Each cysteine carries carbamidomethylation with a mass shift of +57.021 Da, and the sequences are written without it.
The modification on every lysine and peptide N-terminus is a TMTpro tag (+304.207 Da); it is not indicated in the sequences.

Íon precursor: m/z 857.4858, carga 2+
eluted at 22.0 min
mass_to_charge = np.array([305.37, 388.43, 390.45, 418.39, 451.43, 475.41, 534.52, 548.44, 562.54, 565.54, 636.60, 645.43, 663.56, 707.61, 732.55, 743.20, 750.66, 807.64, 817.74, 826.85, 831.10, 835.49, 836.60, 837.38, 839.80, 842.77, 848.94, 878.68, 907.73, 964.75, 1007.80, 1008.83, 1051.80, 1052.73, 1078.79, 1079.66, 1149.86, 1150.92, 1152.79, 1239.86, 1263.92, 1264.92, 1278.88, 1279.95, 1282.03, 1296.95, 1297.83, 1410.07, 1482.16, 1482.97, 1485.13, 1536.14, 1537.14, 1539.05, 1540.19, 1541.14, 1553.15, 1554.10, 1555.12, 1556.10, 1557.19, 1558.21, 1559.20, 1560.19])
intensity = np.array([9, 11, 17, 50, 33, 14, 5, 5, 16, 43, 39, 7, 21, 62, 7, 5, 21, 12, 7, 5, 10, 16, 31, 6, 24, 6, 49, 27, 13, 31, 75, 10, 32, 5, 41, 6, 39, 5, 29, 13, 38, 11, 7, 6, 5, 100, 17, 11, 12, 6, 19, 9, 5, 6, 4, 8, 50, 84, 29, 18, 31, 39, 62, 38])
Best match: IGSTSGAEAANK
Assignment confidence: 99%
Molecular formula: C60[13C]14H126N16[15N]4O25
Theoretical neutral mass: 1712.9554 Da
Error: +1.0 ppm
Matched intensity: 64%
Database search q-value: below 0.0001
From protein: Dual E2 ubiquitin-conjugating enzyme/E3 ubiquitin-protein ligase BIRC6 (BIRC6, Q9NR09)
Peak labels: 390.45 is a(1)+, 418.39 is b(1)+, 451.43 is y(1)+, 475.41 is b(2)+, 534.52 is a(3)+, 548.44 is y(2)-NH3+, 562.54 is b(3)+, 565.54 is y(2)+, 636.60 is y(3)+, 645.43 is b(4)-H2O+, 663.56 is b(4)+, 707.61 is y(4)+, 732.55 is b(5)-H2O+, 750.66 is b(5)+, 807.64 is b(6)+, 836.60 is y(5)+, 848.94 is precursor-H2O++, 878.68 is b(7)+, 907.73 is y(6)+, 964.75 is y(7)+, 1007.80 is b(8)+, 1008.83 is b(8)+ isotope, 1051.80 is y(8)+, 1052.73 is y(8)+ isotope, 1078.79 is b(9)+, 1079.66 is b(9)+ isotope, 1149.86 is b(10)+, 1150.92 is b(10)+ isotope, 1152.79 is y(9)+, 1239.86 is y(10)+, 1263.92 is b(11)+, 1264.92 is b(11)+ isotope, 1278.88 is y(11)-H2O+, 1279.95 is y(11)-H2O+ isotope, 1296.95 is y(11)+, 1297.83 is y(11)+ isotope

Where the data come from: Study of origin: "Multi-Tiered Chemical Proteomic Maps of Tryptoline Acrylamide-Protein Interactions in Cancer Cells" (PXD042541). In terms of species, the sample is from Homo sapiens. Recorded for this sample: strain: Ramos; material: cells. Cleaved with trypsin. Fragmentation: CID. Fragments were measured at unit resolution, so match them within 0.5 m/z.